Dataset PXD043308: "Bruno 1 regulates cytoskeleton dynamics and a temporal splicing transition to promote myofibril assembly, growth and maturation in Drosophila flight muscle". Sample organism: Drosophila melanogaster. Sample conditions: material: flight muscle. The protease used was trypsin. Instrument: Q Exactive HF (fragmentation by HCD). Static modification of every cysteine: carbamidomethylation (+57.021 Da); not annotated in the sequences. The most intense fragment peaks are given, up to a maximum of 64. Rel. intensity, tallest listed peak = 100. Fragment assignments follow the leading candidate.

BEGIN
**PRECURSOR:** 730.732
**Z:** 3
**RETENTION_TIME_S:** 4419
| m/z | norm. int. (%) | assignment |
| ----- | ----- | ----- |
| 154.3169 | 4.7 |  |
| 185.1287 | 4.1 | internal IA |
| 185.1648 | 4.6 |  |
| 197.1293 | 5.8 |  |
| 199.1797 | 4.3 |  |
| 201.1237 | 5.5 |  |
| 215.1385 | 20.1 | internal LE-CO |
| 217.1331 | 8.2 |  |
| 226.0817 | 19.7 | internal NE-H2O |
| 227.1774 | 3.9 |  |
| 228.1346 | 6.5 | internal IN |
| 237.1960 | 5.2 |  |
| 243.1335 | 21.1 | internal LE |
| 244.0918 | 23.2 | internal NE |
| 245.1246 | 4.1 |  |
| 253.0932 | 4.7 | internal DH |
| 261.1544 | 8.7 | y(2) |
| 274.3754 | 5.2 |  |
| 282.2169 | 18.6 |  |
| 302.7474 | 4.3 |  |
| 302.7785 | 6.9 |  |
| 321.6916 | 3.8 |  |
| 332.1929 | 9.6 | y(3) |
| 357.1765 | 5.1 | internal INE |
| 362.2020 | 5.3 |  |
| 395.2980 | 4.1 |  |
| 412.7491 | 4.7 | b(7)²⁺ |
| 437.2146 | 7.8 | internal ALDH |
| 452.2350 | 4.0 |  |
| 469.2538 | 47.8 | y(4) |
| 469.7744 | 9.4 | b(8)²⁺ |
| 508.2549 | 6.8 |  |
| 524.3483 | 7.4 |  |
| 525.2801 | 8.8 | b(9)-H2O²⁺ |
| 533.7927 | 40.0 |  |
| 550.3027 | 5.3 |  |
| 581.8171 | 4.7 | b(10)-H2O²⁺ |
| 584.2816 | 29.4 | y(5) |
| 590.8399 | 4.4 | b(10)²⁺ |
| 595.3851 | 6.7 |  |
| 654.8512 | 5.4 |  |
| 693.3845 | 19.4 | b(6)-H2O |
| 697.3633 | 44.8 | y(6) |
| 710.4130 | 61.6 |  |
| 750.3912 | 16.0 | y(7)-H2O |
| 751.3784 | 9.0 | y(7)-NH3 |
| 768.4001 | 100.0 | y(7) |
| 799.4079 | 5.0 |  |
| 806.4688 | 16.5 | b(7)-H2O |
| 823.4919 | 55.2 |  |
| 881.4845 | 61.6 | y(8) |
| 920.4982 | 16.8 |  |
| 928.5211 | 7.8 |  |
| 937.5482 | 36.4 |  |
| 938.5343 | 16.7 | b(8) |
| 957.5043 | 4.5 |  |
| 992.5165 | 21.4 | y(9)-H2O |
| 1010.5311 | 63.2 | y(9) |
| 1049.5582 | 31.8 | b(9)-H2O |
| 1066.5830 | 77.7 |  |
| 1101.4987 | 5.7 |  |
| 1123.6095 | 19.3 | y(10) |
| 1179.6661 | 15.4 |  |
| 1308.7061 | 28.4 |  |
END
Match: [Delta:H(2)C(2)]-KKLEADINELEIALDHANK
Reliability: 80%
Precursor neutral mass: 2189.174 Da